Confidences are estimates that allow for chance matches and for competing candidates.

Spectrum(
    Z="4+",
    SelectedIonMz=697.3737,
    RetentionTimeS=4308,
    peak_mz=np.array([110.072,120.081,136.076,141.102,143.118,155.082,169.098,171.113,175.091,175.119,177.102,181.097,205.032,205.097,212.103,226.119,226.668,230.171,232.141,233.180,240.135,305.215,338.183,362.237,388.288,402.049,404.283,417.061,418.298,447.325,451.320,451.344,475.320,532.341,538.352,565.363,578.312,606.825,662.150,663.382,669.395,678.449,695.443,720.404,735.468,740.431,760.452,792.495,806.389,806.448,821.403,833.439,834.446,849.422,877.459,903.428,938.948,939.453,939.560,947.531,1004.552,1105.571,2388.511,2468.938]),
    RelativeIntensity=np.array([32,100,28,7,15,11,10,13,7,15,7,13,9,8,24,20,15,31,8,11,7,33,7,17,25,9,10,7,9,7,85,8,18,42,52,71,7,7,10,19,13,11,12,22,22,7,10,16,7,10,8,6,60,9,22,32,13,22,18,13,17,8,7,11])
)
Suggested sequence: (+304.21)-GIGMGNIGPAGMGMEGIGFGINK(+304.21)
Posterior probability: 0.99
Other contenders: none close
Mods: a TMTpro tag on the N-terminus and a TMTpro tag on K23
Calculated monoisotopic mass: 2785.4574 Da
Explained intensity: 54%
Backbone bonds with an ion: 13 of 22
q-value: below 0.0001
Protein match: Heterogeneous nuclear ribonucleoprotein M (HNRNPM, P52272)
Location: 323-345
Organism: Homo sapiens
Neutral mass: 2785.466 Da
Order not fixed by the main ion series: P9-I17, G18-F19
Peak identities: 451.320 -> y1, 565.363 -> y2, 678.449 -> y3, 735.468 -> y4, 939.560 -> y6, 362.237 -> b1, 475.320 -> b2, 532.341 -> b3, 663.382 -> b4, 720.404 -> b5, 834.446 -> b6, 947.531 -> b7, 1004.552 -> b8, 447.325 -> a2, 806.448 -> a6, 141.102 -> internal PA-CO, 143.118 -> internal IG-CO, 155.082 -> internal GP, 169.098 -> internal PA, 171.113 -> internal IG, 177.102 -> internal GF-CO, 205.097 -> internal GF, 226.119 -> internal GPA, 120.081 -> immonium F, 305.215 -> tag ion

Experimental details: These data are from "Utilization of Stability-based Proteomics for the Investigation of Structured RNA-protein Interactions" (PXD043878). The sample derives from Homo sapiens. Sample details: strain: LNCaP; material: nuclear lysate. The digestion used trypsin. Measured on Orbitrap Exploris 480 (HCD).